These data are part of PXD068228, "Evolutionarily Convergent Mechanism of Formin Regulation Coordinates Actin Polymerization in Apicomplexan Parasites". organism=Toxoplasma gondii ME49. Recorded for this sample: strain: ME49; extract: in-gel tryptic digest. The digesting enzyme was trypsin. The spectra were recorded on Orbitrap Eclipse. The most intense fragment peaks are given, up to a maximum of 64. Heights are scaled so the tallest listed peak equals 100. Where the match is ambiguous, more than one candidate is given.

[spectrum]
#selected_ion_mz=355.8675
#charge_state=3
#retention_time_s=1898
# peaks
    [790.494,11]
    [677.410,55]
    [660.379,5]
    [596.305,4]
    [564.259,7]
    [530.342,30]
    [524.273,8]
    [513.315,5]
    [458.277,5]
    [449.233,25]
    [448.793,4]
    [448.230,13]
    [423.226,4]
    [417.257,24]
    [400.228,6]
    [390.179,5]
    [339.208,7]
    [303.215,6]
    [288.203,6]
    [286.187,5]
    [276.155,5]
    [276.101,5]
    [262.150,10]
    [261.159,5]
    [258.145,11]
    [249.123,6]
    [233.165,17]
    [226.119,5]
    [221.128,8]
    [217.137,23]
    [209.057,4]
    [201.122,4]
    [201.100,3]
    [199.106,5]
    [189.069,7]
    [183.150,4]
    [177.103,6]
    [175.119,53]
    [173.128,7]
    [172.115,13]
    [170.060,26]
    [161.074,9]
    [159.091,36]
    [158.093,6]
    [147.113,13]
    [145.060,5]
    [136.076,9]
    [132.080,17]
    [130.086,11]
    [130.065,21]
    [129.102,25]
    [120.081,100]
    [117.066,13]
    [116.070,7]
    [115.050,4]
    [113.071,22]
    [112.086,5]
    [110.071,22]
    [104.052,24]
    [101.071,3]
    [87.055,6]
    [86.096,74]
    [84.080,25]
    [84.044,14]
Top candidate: SGMIFINKR (almost certain)
Calculated mass: 1064.5801 Da
Precursor error: +0.5 ppm
Explained intensity: 54%
Cleavages seen: 7 of 8
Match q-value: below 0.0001
Protein: Serine hydroxymethyltransferase (TGME49_234190, S8G5B9)
Protein's organism: Toxoplasma gondii
Neutral mass: 1064.581 Da
Fragment matches: 120.081 -> F immonium | 86.096 -> L/I immonium | 677.410 -> y5 | 175.119 -> y1 | 530.342 -> y4 | 84.080 -> K-NH3 immonium | 417.257 -> y3 | 104.052 -> M immonium | 233.165 -> internal IF-CO | 117.066 -> a2 | 790.494 -> y6 | 161.074 -> internal GM-CO | 339.208 -> y5++ | 189.069 -> internal GM | 158.093 -> y1-NH3 | 303.215 -> y2 | 87.055 -> N immonium | 400.228 -> y3-NH3 | 276.101 -> b3 | 261.159 -> internal IF | 145.060 -> b2 | 286.187 -> y2-NH3 | 660.379 -> y5-NH3 | 513.315 -> y4-NH3 | 112.086 -> R-NH3 immonium